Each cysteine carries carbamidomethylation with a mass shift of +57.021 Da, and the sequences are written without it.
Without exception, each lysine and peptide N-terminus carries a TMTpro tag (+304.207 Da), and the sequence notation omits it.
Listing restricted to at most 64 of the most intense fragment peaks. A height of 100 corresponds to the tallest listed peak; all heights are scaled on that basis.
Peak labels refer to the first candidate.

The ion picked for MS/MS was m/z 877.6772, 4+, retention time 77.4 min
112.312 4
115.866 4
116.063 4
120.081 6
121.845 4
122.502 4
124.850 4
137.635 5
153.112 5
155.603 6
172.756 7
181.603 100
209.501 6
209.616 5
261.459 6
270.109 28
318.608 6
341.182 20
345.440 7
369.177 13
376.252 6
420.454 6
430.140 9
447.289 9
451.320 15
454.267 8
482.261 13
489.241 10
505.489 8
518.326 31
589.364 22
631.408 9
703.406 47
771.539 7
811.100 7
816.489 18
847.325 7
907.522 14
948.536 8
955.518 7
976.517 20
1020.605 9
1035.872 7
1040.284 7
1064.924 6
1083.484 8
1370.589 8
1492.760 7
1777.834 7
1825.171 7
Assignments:
mz,ion
489.24,y4
376.25,b1
447.29,b2
518.33,b3
589.36,b4
703.41,b5
816.49,b6
976.52,b7
1083.48,y10-64
1370.59,y13-64
270.11,PGD internal
369.18,PGDV internal
430.14,CPGD internal
482.26,PGDVI internal
120.08,imm. F
Top hit: AAAANLCPGDVILAIDGFGTESM(+15.99)THADAQDR
Est. probability: 0.90
Elemental formula: C141[13C]7H236N40[15N]2O52S2 | Theoretical neutral mass: 3506.6731 Da | Mass error: +1.9 ppm | Intensity explained: 42% | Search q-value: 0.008 | From protein: PDZ and LIM domain protein 3 (Pdlim3, O70209) | Measured neutral mass: 3506.680 Da | Order not fixed by the main ion series: P8-D27, A28-R31

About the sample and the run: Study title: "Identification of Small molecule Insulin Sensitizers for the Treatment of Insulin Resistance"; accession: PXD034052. The sample was obtained from Mus musculus. Recorded for this sample: multiplex: pooled TMTpro-16plex channels of mixed experimental conditions. Digestion of the proteins employed trypsin. Note that the data were acquired on Orbitrap Eclipse with HCD fragmentation.